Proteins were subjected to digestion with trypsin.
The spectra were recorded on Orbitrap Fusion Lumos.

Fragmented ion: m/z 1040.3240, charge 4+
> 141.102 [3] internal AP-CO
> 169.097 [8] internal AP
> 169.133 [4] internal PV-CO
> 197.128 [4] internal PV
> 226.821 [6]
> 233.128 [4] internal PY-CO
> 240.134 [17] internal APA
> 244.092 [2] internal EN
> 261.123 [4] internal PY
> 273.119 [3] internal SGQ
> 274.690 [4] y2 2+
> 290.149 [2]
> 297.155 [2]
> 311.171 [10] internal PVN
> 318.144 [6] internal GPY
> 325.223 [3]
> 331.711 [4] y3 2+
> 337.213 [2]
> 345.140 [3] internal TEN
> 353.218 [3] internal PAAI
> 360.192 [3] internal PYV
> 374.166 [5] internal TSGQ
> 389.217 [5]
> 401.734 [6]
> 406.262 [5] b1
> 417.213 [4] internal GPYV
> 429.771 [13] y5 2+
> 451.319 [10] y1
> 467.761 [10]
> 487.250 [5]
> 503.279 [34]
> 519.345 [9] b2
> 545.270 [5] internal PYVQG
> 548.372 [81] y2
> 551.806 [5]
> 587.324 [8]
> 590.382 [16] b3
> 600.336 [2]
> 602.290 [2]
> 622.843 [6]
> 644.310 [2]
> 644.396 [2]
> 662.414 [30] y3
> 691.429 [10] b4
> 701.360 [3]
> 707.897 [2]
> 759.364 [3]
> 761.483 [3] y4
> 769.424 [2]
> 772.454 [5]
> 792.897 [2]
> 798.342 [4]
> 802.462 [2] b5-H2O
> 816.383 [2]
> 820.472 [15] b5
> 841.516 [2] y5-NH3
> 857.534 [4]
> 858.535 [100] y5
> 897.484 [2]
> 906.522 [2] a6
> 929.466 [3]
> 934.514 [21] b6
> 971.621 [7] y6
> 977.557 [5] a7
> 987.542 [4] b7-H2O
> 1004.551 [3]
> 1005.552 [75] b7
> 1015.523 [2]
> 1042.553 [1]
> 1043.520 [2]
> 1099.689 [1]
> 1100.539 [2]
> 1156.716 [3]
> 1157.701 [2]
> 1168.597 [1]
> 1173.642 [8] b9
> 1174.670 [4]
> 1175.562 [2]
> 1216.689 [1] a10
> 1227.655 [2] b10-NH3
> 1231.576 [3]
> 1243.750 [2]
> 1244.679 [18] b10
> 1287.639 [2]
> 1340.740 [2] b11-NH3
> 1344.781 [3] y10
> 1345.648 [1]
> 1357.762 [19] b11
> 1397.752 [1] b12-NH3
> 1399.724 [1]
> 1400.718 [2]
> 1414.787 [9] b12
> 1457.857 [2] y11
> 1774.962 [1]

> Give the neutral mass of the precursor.
It is 4157.267 Da, since (m/z − 1.00728) × 4 gives that value.

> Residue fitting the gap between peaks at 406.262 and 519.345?
Subtraction gives 113.083, which matches the residue mass of leucine or isoleucine (L/I) (113.084).

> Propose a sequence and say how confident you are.
(tmtpro)-TIATENAPAAIGPYVQGVDLGNMIITSGQIPVNPK(tmtpro) (confident)